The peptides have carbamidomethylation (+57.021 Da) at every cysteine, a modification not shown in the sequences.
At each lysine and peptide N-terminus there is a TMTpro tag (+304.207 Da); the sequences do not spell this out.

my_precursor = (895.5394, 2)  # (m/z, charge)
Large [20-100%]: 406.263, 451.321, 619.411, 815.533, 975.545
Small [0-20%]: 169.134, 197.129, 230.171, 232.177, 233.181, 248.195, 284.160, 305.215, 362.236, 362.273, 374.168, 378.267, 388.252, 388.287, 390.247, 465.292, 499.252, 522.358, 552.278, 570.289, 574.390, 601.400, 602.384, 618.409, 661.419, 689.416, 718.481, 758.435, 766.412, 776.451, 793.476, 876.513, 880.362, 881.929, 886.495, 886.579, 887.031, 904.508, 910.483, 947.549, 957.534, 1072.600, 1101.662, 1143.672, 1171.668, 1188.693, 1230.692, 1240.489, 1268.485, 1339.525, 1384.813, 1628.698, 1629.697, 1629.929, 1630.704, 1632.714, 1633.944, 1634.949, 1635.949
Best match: TPVSSQAPVPAK [confident, 99%]
Mods: only the fixed ones
Calculated monoisotopic mass: 1789.0595 Da
Precursor mass error: +2.7 ppm
Intensity explained: 73%
Bond coverage: 10 of 11
Protein match: Phosphatidylinositol 3,4,5-trisphosphate 5-phosphatase 1 (INPP5D, Q92835)
Neutral mass: 1789.064 Da
Assignments: y3 (619.411), b1 (406.263), y1 (451.321), y5 (815.533), b7 (975.545), b3 (602.384), b6 (904.508), cleaved tag (305.215), b9 (1171.668), a1 (378.267), b4 (689.416), internal-PVSSQA (570.289), y2 (522.358), y11 (1384.813), a3 (574.390), internal-PV-CO (169.134), b5 (776.451), y9 (1188.693), a9 (1143.672), a7 (947.549), a6 (876.513), y4 (718.481), internal-PV (197.129), internal-PVSSQ (499.252), y8 (1101.662), b6-H2O (886.495), a4 (661.419), internal-SSQA (374.168), b7-H2O (957.534), b8 (1072.600), b5-H2O (758.435), internal-PVS (284.160), p-NH3++ (887.031), y3-H2O (601.400)

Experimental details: Sample origin: Homo sapiens. The sample: material: cells; health: childhood B cell precursor acute lymphoblastic leukemia; extract: soluble protein after heat treatment; fraction: 56. Enzyme: trypsin. Fragmentation by HCD; spectra measured on Q Exactive HF.